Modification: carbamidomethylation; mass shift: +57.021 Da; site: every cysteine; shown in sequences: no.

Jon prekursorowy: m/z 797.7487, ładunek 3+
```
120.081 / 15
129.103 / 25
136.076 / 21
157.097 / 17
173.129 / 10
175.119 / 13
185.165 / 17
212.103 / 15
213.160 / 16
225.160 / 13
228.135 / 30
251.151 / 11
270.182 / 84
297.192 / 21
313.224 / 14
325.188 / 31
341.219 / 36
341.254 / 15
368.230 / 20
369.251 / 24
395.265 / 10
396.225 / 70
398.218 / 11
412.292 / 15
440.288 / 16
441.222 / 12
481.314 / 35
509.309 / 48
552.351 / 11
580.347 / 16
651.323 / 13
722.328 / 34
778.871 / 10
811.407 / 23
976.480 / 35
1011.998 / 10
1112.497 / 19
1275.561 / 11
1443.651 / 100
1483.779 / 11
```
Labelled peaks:
a2	129.10
Y immonium	136.08
b2	157.10
y1	175.12
int(VL-CO)	185.17
int(PGG)	212.10
int(VL)	213.16
int(GGL)	228.14
b3	270.18
int(VAPG)	325.19
a4	341.25
b4	369.25
int(LALP)	395.27
int(PGGLA)	396.23
a5	412.29
b5	440.29
y3	441.22
int(PGGLAL)	509.31
y13++	722.33
y14++	778.87
y7	811.41
y19++	976.48
y20++	1012.00
y10	1112.50
y11	1275.56
y13	1443.65
First choice: GVLVAPGGLALPAYGEDGALEHER
P(correct): 0.90
Lower-ranked matches: none in contention
Modifications: none | Elemental formula: C106H167N29O34 | Bonds covered: 11 of 23 | From protein: Zinc finger protein GLIS3 (GLIS3, Q8NEA6) | Protein positions: 216-239 | Organism: Homo sapiens | Neutral mass: 2390.224 Da

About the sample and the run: Source species: Homo sapiens. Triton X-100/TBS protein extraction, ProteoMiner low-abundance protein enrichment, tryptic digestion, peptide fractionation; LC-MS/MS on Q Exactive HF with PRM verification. Sample details: material: kidney tissue; method: LC-MS/MS, Q Exactive HF. enzyme=trypsin. Fragmentation was done with HCD.